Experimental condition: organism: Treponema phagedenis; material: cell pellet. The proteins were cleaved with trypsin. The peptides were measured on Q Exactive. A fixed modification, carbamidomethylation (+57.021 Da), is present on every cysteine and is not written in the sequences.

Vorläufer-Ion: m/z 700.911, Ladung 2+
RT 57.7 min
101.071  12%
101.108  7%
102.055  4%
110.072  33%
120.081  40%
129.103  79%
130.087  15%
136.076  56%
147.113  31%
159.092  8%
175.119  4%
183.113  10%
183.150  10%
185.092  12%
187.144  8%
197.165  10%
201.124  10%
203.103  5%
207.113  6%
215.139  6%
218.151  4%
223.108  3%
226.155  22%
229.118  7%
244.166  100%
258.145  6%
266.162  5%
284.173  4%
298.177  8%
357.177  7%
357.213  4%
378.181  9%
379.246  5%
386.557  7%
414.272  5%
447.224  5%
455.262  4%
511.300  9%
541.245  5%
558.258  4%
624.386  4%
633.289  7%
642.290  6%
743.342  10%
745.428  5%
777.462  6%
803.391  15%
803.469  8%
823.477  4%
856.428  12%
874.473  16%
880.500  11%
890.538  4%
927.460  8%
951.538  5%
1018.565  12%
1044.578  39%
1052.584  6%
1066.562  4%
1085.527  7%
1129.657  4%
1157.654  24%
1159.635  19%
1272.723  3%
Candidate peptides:
- KIDLQFELGIPK (confident)
Modified residues: none | Matched intensity: 55% | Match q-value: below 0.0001 | Protein match: Adenosine deaminase (FUT82_15755, A0A0B7GX90) | Neutral mass: 1399.807 Da | Stretches of unproven order: L4-Q5
Ions assigned: 147.113 [y1 +K], 244.166 [y2 +P], 414.272 [y4 +GI], 803.469 [y7 +FEL], 1159.635 [y10 +DLQ], 1272.723 [y11 +I], 357.213 [b3 +KID], 745.428 [b6 +LQF], 874.473 [b7 +E], 1044.578 [b9 +LG], 1157.654 [b10 +I], 129.103 [y1-H2O], 130.087 [y1-NH3], 226.155 [y2-H2O], 101.108 [a1], 1129.657 [a10], 357.177 [internal-DLQ], 447.224 [internal-FELG], 101.071 [imm Q], 102.055 [imm E], 120.081 [imm F]